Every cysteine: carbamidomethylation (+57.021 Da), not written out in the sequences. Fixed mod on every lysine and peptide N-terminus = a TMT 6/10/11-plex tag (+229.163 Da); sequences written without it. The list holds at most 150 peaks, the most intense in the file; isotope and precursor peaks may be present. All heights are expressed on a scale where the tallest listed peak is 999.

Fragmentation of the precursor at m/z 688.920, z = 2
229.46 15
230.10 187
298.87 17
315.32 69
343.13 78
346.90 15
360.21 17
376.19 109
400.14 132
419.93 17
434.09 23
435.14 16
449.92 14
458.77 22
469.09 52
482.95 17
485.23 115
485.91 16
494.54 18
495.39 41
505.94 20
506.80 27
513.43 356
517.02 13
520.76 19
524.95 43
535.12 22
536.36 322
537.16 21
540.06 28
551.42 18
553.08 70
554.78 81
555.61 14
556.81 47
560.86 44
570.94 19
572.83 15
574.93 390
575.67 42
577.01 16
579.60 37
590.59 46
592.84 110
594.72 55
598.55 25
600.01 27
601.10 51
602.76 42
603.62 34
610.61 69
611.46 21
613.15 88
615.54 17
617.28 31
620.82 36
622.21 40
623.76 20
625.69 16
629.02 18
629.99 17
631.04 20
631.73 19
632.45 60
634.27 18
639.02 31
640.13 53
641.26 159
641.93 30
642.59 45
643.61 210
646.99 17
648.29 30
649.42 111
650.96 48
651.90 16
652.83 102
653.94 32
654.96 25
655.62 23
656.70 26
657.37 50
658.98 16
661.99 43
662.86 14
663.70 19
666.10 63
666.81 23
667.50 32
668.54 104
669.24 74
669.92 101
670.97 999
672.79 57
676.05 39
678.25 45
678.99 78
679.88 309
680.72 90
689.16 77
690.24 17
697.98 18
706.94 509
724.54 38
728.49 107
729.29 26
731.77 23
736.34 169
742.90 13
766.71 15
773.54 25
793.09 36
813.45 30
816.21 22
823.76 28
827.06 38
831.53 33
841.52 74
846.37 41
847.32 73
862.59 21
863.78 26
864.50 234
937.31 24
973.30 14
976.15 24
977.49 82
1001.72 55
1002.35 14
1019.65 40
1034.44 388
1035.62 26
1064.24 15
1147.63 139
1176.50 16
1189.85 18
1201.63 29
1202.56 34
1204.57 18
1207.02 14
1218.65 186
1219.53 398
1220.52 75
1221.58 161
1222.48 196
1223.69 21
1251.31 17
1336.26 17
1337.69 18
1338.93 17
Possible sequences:
1) LGIQSLCK - firm, 99%
Mods: only the fixed ones
Elemental formula: C55[13C]8H111N13[15N]2O16S
Explained intensity: 28%
Bonds covered: 7 of 7
Protein: Small ribosomal subunit protein mS47 (EHD3, P28817)
Fragment matches: [(315.32, "a1"), (343.13, "b1"), (376.19, "y1"), (400.14, "b2"), (485.23, "a3"), (495.39, "b3-H2O"), (513.43, "b3"), (536.36, "y2"), (537.16, "y2 iso1"), (641.26, "b4"), (649.42, "y3"), (679.88, "p-H2O 2+"), (728.49, "b5"), (736.34, "y4"), (841.52, "b6"), (846.37, "y5-H2O"), (864.50, "y5"), (977.49, "y6"), (1034.44, "y7"), (1035.62, "y7 iso1")]

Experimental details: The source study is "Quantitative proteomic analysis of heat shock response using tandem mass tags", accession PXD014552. The material is from Saccharomyces cerevisiae. MS2 resolution: low (0.5 m/z tolerance).